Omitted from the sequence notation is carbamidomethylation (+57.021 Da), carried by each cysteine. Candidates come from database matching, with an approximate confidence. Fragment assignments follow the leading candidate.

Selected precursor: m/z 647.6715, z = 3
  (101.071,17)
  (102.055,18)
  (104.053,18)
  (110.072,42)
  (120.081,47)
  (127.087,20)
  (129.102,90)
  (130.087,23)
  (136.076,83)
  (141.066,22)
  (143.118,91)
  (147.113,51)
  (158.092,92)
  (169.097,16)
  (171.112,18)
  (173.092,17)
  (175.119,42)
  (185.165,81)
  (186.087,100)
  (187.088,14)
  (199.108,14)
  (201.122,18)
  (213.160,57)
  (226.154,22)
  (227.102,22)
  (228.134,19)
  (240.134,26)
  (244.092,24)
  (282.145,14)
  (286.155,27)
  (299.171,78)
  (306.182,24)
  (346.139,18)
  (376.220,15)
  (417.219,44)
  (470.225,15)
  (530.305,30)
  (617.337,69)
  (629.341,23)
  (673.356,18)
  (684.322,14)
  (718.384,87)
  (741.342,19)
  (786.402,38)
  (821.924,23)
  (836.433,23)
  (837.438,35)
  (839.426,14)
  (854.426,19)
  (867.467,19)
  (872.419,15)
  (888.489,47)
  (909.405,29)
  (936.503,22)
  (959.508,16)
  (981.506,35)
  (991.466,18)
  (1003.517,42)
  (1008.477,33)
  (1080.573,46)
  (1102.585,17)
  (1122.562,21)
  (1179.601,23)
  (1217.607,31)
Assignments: {"175.12": "y1", "417.22": "y4", "530.31": "y5", "617.34": "y6", "718.38": "y7", "888.49": "y9", "1003.52": "y10", "1102.59": "y11", "1217.61": "y12", "673.36": "y13++", "786.40": "y15++", "821.92": "y16++", "186.09": "b2", "299.17": "b3", "839.43": "b8", "286.16": "y3-NH3", "282.15": "b3-NH3", "158.09": "a2", "470.23": "int PEKD", "684.32": "int PEKDVD", "102.06": "E immonium"}
Call: NAIAPEKDVDGLTSINAGR (0.99)
PTMs: none
Explained intensity: 40%
Backbone bonds with an ion: 13 of 18
Observed mass: 1939.993 Da
Order not fixed by the main ion series: N1-A2, P5-E6, G11-L12, N16-G18

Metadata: Source organism: Homo sapiens. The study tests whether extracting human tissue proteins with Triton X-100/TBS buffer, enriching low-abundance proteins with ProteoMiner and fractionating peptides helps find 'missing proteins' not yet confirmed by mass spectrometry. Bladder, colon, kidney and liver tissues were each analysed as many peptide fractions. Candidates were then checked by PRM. Sample details: material: liver tissue; method: LC-MS/MS, Q Exactive HF. Fragmentation mode: HCD.